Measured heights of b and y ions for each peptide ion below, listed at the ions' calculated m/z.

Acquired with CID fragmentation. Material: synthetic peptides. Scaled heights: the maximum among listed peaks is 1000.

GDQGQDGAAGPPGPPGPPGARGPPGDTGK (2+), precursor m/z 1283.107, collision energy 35
477.230,10 y5
574.283,10 y6
601.221,20 b6
671.336,40 y7
728.357,50 y8
729.280,40 b8
757.889,20 y17^2+
800.317,30 b9
806.416,20 y18^2+
854.942,150 y19^2+
857.338,30 b10
883.453,120 y20^2+
884.458,40 y9
918.971,60 y21^2+
919.432,50 b21^2+
954.391,40 b11
955.496,20 y10
983.000,1000 y23^2+
1012.517,10 y11
1040.514,80 y24^2+
1044.996,20 b24^2+
1073.507,10 b25^2+
1104.543,20 y25^2+
1108.465,40 b13
1109.570,50 y12
1131.020,230 b26^2+
1133.054,80 y26^2+
1181.544,20 b27^2+
1197.083,220 y27^2+
1206.623,100 y13
1210.055,30 b28^2+
1263.644,30 y14
1359.592,20 b16
1360.697,60 y15
1457.750,140 y16
1514.771,70 y17
1611.824,90 y18
1681.756,10 b20
1708.877,180 y19
1765.898,170 y20
1836.935,70 y21
1837.858,80 b21
1894.879,40 b22
1964.994,40 y23

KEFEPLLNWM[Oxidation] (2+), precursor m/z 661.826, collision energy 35
258.145,50 b2
352.133,300 y2
405.213,100 b3
466.175,500 y3
534.256,810 b4
579.260,310 y4
631.309,30 b5
692.344,30 y5
744.393,290 b6
789.396,1000 y6
857.477,860 b7
918.439,120 y7
971.520,400 b8
1065.507,30 y8
1157.599,250 b9

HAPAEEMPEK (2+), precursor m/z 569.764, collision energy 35
209.103,270 b2
373.208,50 y3
417.189,10 y7^2+
465.715,30 y8^2+
501.234,40 y9^2+
504.249,70 y4
506.236,20 b5
633.291,20 y5
635.278,60 b6
766.319,60 b7
833.371,10 y7
930.424,1000 y8
992.414,40 b9
1001.461,60 y9